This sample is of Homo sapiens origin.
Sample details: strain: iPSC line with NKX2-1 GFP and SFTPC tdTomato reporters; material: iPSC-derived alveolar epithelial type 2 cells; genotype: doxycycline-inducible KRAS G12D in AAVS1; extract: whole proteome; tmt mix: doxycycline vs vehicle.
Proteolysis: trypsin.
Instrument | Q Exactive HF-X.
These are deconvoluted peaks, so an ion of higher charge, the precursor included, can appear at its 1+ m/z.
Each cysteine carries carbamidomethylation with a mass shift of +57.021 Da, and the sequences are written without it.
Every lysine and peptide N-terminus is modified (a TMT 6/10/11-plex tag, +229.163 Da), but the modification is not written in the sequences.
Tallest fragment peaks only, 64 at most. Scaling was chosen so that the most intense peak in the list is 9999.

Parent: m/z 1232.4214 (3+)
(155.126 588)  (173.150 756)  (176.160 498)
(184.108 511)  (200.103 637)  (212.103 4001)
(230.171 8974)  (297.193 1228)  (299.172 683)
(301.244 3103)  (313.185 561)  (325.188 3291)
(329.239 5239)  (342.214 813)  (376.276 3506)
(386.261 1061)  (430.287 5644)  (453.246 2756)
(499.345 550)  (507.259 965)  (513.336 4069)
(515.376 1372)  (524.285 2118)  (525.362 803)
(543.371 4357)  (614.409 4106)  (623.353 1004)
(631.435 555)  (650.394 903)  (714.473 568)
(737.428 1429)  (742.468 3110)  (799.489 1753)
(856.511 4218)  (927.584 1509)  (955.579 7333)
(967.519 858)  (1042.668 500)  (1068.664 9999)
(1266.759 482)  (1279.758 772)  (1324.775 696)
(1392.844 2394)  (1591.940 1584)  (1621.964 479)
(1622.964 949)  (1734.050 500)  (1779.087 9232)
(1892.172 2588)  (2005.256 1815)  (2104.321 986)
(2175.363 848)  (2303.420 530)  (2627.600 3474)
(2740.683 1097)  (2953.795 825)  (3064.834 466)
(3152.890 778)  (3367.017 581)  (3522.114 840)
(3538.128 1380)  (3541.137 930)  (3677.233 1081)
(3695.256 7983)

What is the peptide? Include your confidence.
VTIAQGGVLPNIQAVLLPKKTESHHK
Match confidence: secure, 99%

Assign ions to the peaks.
* 376.276 = y1
* 513.336 = y2
* 650.394 = y3
* 737.428 = y4
* 967.519 = y6
* 1324.775 = y7
* 1779.087 = y9
* 1892.172 = y10
* 2005.256 = y11
* 2104.321 = y12
* 2175.363 = y13
* 2303.420 = y14
* 2627.600 = y17
* 2740.683 = y18
* 2953.795 = y21
* 3152.890 = y23
* 3367.017 = y25
* 329.239 = b1
* 430.287 = b2
* 543.371 = b3
* 614.409 = b4
* 742.468 = b5
* 799.489 = b6
* 856.511 = b7
* 955.579 = b8
* 1068.664 = b9
* 1279.758 = b11
* 1392.844 = b12
* 1591.940 = b14
* 3064.834 = y22-NH3
* 525.362 = b3-H2O
* 301.244 = a1
* 515.376 = a3
* 714.473 = a5
* 927.584 = a8
* 3695.256 = precursor
* 184.108 = internal PN-CO
* 200.103 = internal AQ
* 212.103 = internal PN
* 299.172 = internal QAV
* 313.185 = internal IAQ
* 325.188 = internal LPN
* 453.246 = internal PNIQ
* 524.285 = internal PNIQA
* 623.353 = internal PNIQAV
* 1042.668 = internal PKKTE
* 230.171 = whole tag

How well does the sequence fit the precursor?
m/z calculated: 1232.4217. Resulting error: -0.3 ppm.